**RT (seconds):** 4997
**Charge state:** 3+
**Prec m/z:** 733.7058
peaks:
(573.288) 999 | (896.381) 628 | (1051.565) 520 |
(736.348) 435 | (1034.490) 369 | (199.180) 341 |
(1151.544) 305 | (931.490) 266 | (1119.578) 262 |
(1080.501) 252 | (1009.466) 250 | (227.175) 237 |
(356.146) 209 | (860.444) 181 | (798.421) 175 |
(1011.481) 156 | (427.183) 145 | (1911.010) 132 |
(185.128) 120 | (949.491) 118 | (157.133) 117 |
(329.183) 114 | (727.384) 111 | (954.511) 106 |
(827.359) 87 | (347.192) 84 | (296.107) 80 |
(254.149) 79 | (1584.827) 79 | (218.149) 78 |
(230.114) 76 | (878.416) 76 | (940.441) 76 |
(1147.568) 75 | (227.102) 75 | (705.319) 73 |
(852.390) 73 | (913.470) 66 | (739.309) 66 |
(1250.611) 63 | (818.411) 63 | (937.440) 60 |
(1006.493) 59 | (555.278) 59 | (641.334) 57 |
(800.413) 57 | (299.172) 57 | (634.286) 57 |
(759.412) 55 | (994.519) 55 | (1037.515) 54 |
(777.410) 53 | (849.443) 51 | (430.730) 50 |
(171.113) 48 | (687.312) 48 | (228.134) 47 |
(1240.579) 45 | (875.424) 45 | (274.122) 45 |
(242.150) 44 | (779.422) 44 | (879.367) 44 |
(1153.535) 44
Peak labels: internal AI-CO (157.133); internal AV (171.113); internal AI (185.128); a2 (199.180); y2 (218.149); internal PE (227.102); b2 (227.175); internal TGA (230.114); internal AVA (242.150); internal IC[Carbamidomethyl] (274.122); y3-H2O (329.183); y3 (347.192); internal PEE (356.146); internal PEEA (427.183); y5-H2O (555.278); y5 (573.288); y6 (736.348); b8 (777.410); b9-H2O (860.444); y7 (896.381); b10-H2O (931.490); b10 (949.491); y8 (1009.466); y9 (1080.501); y10 (1151.544); y11 (1250.611)
Assignment: IIYTGTGATAVAAIC[Carbamidomethyl]YPEEAK
Reliability: 0.99
Bond coverage: 11 of 20
Neutral mass: 2198.096 Da
Order not fixed by the main ion series: Y3-A8, T9-A10, P17-E18, A20-K21

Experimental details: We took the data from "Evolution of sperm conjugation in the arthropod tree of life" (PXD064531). Sample conditions: organism: Cuerna striata; material: spermatostyles (pooled from several males); extract: SDS-PAGE gel slice, in-gel tryptic digest; fraction: gel slice 4. Proteolysis was carried out with trypsin. The data come from Orbitrap Fusion Lumos.